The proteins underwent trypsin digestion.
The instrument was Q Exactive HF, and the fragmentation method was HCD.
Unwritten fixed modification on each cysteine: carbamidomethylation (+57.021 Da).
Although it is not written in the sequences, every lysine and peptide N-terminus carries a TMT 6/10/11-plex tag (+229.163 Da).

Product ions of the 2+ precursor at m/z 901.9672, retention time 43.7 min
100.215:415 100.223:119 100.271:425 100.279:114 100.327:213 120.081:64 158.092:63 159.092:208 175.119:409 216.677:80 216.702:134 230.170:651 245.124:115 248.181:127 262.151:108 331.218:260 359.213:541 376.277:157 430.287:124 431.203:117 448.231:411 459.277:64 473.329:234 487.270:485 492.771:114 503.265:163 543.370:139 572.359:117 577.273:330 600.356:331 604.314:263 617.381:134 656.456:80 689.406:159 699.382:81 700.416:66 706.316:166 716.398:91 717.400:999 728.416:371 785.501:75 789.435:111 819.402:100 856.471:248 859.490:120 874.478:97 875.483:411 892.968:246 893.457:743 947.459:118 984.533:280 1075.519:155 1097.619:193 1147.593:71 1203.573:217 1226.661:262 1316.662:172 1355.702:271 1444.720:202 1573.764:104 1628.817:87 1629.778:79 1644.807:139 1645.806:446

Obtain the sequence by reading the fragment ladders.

Neutral mass 1801.920 Da (precursor m/z 901.9672, 2+).

Start at 19.018 (water plus a proton) and follow the y series from the C-terminus:
y1 175.119: +156.101 = R
y2 262.151: +87.032 = S
y3 448.231: +186.080 = W
y4 577.273: +129.042 = E
y5 706.316: +129.043 = E
y6 819.402: +113.086 = L/I
y7 947.459: +128.057 = Q
y8 1075.519: +128.060 = Q
y9 1203.573: +128.054 = Q
y10 1316.662: +113.089 = L/I
y11 1444.720: +128.058 = Q
Interval from the last y ion to the full peptide (MH+): 358.21 = E with the terminal +229.16

From a start of one proton (1.007), the b ions read from the N-terminal end:
b1 359.213: +358.206 = E with the terminal +229.16
b2 487.270: +128.057 = Q
b3 600.356: +113.086 = L/I
b4 728.416: +128.060 = Q
b5 856.471: +128.055 = Q
b6 984.533: +128.062 = Q
b7 1097.619: +113.086 = L/I
b8 1226.661: +129.042 = E
b9 1355.702: +129.041 = E
b11 1628.817: +273.115 = a gap consistent with C(+57.02) + L/I, or S + W
Going from the last b ion to the whole peptide (MH+ minus water): 156.10 = R

EQLQQQIEEWSR, calculated mass 1801.916 Da, is the peptide that was matched. Note that the steps do not separate L from I.

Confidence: 99%
Fragment ions: {"y1-NH3": 158.092, "imm(W)": 159.092, "y1": 175.119, "intact tag": 230.170, "y2-NH3": 245.124, "y2": 262.151, "a1": 331.218, "b1": 359.213, "y3-NH3": 431.203, "y3": 448.231, "a2": 459.277, "b2": 487.270, "a3": 572.359, "y4": 577.273, "b3": 600.356, "a4": 700.416, "y5": 706.316, "b4": 728.416, "y6": 819.402, "b5": 856.471, "precursor-H2O++": 892.968, "precursor-NH3++": 893.457, "y7": 947.459, "b6": 984.533, "y8": 1075.519, "b7": 1097.619, "y9": 1203.573, "b8": 1226.661, "y10": 1316.662, "b9": 1355.702, "y11": 1444.720, "b11": 1628.817}
Probably mixed in: TVIIEQSWGSPK [z=2] - y1 376.277, b2 430.287, y2 473.329, b3 543.370, y4 617.381, b4 656.456, b5 785.501, y8 1147.593